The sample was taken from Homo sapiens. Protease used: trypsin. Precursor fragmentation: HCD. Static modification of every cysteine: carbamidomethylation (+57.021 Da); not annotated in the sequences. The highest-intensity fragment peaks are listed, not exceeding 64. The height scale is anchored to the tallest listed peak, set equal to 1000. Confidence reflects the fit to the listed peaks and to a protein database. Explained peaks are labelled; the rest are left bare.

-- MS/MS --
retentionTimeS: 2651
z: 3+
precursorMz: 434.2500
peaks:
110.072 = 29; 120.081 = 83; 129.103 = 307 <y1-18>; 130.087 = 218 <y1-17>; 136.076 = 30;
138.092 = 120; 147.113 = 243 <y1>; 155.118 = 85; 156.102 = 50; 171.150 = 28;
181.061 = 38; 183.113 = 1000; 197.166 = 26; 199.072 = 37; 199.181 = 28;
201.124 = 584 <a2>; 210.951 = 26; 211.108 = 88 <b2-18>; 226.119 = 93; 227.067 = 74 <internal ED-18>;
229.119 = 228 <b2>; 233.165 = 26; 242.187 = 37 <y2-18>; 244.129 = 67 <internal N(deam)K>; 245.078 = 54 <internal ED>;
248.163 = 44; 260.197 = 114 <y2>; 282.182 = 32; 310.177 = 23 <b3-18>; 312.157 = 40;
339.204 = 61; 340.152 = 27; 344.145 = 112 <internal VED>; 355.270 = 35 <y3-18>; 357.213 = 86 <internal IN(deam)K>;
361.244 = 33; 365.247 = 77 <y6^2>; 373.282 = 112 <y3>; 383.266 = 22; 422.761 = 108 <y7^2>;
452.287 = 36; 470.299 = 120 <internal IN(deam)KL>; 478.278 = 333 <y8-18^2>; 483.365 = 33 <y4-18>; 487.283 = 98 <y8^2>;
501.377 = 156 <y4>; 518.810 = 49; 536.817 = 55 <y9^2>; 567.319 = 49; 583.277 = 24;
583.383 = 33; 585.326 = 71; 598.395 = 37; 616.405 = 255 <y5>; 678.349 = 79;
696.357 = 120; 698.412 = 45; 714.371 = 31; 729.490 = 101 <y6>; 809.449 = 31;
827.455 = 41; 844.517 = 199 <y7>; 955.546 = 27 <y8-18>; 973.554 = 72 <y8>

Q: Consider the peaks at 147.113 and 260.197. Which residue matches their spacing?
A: With a residue mass of 113.084, leucine or isoleucine (L/I) matches the gap of 113.084.

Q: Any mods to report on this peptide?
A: Yes. Modification entry: deamidation on N7.

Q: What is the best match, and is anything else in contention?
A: EVVEDIN(deam)KLLK (confidence 99%)

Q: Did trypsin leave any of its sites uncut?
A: Yes: after K8 (1 in all).